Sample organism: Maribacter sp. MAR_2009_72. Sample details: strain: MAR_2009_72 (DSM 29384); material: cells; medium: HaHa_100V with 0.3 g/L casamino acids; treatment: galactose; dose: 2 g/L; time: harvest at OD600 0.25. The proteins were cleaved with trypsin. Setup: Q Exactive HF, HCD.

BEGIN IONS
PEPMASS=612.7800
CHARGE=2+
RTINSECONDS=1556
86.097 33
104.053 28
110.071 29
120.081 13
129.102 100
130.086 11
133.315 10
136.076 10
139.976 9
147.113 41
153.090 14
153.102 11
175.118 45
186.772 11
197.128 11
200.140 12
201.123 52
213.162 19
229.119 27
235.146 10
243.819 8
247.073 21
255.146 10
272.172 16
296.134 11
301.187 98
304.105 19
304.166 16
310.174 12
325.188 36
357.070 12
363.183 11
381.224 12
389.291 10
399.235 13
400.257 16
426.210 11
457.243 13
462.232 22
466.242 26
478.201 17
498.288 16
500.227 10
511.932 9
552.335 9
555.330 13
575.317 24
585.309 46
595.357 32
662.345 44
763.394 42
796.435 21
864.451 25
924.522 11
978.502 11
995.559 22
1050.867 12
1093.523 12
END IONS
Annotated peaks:
175.118,y1
662.345,y6
763.394,y7
86.097,immonium L/I
104.053,immonium M
864.451,y8
575.317,y5
462.232,y4
247.073,b2
304.166,y2
1093.523,y10
978.502,y9
Match: MDNTTSLSAER (very high, 99%)
Calculated monoisotopic mass: 1223.5452 Da | Intensity explained: 26% | Cleavages seen: 9 of 10 | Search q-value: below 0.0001 | Measured neutral mass: 1223.545 Da